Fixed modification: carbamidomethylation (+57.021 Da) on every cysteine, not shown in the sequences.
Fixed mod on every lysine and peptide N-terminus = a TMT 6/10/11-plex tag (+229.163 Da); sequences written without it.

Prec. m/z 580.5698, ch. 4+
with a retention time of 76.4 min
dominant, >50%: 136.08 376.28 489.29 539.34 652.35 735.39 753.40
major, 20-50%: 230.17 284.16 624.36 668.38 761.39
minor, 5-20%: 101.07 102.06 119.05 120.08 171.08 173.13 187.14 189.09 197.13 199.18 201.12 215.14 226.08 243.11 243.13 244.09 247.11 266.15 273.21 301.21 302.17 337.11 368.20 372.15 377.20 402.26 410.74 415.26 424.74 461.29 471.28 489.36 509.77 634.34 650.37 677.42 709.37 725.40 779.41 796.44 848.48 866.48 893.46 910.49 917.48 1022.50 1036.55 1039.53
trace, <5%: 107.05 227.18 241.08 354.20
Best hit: ATSYTITSLIENQEYK, 0.99
Mass error: +3.9 ppm | Explained intensity: 85% | Cleavages seen: 12 of 15 | Protein match: Titin (Ttn, A2ASS6) | Residues: 23602-23617 | Measured neutral mass: 2318.250 Da
Matched peaks: 376.28 = y1, 539.34 = y2, 668.38 = y3, 796.44 = y4, 910.49 = y5, 1039.53 = y6, 301.21 = b1, 402.26 = b2, 489.29 = b3, 652.35 = b4, 753.40 = b5, 866.48 = b6, 650.37 = y3-H2O, 779.41 = y4-NH3, 893.46 = y5-NH3, 1022.50 = y6-NH3, 471.28 = b3-H2O, 634.34 = b4-H2O, 735.39 = b5-H2O, 848.48 = b6-H2O, 1036.55 = b8-H2O, 273.21 = a1, 461.29 = a3, 624.36 = a4, 725.40 = a5, 171.08 = internal TS-H2O, 173.13 = internal SL-CO, 187.14 = internal TI-CO, 189.09 = internal TS, 197.13 = internal TI-H2O, 199.18 = internal LI-CO, 201.12 = internal SL, 215.14 = internal TI, 226.08 = internal EN-H2O, 227.18 = internal LI, 243.11 = internal NQ, 243.13 = internal IE, 244.09 = internal EN, 284.16 = internal ITS-H2O, 302.17 = internal ITS, 372.15 = internal ENQ, 415.26 = internal ITSL, 101.07 = immonium Q, 102.06 = immonium E, 136.08 = immonium Y, 230.17 = whole tag

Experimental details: The origin of the sample is Mus musculus. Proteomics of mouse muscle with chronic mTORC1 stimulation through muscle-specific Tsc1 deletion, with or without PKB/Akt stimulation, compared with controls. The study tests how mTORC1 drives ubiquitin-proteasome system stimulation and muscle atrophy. The sample: material: skeletal muscle. Peptides were produced with trypsin as the protease. Measurements were performed with Q Exactive HF as the instrument.